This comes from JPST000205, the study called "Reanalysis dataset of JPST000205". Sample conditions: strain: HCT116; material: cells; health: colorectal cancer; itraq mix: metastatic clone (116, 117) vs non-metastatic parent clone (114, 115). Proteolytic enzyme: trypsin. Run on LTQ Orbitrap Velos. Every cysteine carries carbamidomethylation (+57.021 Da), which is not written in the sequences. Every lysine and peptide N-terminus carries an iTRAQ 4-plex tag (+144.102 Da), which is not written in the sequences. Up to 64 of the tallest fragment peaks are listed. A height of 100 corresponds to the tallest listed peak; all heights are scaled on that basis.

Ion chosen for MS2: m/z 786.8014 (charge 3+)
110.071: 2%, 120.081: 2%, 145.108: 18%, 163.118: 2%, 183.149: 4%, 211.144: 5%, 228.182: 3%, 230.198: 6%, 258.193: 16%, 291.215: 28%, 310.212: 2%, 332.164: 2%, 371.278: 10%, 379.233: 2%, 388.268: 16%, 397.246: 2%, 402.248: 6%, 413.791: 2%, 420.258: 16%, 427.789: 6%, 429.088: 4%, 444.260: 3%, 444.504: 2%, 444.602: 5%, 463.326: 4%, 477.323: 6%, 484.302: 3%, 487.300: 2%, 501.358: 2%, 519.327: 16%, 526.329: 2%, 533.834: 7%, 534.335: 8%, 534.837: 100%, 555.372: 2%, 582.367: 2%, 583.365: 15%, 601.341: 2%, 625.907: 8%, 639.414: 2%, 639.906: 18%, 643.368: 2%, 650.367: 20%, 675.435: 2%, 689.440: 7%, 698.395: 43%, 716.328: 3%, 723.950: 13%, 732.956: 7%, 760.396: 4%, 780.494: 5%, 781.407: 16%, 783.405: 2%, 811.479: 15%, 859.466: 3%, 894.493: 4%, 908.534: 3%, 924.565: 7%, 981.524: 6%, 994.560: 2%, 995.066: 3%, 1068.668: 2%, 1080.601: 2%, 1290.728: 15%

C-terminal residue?
Lysine (K).

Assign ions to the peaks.
291.215 [y1 +K] | 420.258 [y2 +E] | 519.327 [y3 +V] | 650.367 [y4 +M] | 781.407 [y5 +M] | 894.493 [y6 +L] | 981.524 [y7 +S] | 1080.601 [y8 +V] | 1290.728 [y10 +PL] | 994.560 [y15^2] | 258.193 [b1 +I] | 371.278 [b2 +L] | 427.789 [b5^2 +PNK] | 477.323 [b6^2 +V] | 1068.668 [b7 +D] | 534.837 [b7^2] | 583.365 [b8^2 +P] | 639.906 [b9^2 +L] | 689.440 [b10^2 +V] | 732.956 [b11^2 +S] | 402.248 [y2-H2O] | 526.329 [b7-NH3^2] | 723.950 [b11-H2O^2] | 780.494 [b12-H2O^2] | 230.198 [a1] | 183.149 [int(LP-CO)] | 211.144 [int(LP)] | 310.212 [int(PLV)] | 332.164 [int(SLM)] | 397.246 [int(PLVS)] | 484.302 [int(PNK)] | 487.300 [int(KVD)] | 601.341 [int(NKVD)] | 698.395 [int(PNKVD)] | 145.108 [tag ion] | 995.066 [y15^2+i]

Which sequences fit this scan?
1. ILPNKVDPLVSLMMVEK - secure, 99%

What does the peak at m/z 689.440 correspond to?
Peak m/z 689.440 -> b10^2: the first 10 residues (ILPNKVDPLV), charge 2+.

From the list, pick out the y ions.
y1, y2, y3, y4, y5, y6, y7, y8, y10 and y15.